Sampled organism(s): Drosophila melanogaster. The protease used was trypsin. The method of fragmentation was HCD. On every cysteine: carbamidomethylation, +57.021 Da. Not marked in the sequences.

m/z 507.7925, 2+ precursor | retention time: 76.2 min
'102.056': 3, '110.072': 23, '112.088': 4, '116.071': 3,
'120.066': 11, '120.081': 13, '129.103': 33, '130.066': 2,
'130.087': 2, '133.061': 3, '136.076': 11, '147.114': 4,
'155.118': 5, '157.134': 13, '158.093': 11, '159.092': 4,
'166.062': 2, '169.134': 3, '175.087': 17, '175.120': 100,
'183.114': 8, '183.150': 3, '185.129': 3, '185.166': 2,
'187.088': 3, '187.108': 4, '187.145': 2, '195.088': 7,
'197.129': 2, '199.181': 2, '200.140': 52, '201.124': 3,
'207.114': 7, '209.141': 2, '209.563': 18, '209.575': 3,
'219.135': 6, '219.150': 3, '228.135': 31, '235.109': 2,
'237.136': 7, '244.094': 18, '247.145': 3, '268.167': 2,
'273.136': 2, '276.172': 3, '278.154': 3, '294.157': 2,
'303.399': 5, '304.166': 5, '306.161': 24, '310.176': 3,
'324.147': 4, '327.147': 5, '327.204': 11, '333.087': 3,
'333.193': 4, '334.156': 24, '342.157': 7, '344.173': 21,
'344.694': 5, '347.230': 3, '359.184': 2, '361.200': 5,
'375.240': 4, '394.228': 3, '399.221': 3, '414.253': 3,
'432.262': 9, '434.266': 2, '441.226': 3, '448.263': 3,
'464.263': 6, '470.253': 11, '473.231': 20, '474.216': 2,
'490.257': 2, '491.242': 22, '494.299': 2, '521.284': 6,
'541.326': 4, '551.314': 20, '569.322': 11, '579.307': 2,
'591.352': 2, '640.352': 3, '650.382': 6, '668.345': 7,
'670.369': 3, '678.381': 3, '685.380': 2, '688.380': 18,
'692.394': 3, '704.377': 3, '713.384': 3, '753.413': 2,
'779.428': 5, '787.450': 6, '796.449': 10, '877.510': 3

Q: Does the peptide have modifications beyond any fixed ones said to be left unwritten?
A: No reportable modification.

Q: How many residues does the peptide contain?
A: 9 residues in total.

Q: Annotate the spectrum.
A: 120.066 is y1+; 219.135 is y2+; 347.230 is y3+; 494.299 is y4+; 688.380 is y6+; 344.694 is y6++; 787.450 is y7+; 394.228 is y7++; 228.135 is b2+; 327.204 is b3+; 464.263 is b4+; 521.284 is b5+; 796.449 is b7+; 448.263 is b8++; 102.056 is y1-H2O+; 201.124 is y2-H2O+; 670.369 is y6-H2O+; 310.176 is b3-NH3+; 779.428 is b7-NH3+; 877.510 is b8-H2O+; 200.140 is a2+; 294.157 is int VHG; 333.193 is int GFK; 342.157 is int HGF; 375.240 is int FKV; 432.262 is int GFKV; 441.226 is int VHGF; 470.253 is int HGFK; 110.072 is Imm-H; 120.081 is Imm-F

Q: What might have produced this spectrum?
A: NLVHGFKVT 99%

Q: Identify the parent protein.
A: Phosphate carrier protein, mitochondrial (Mpcp2, Q9XZE4), residues 99 to 107.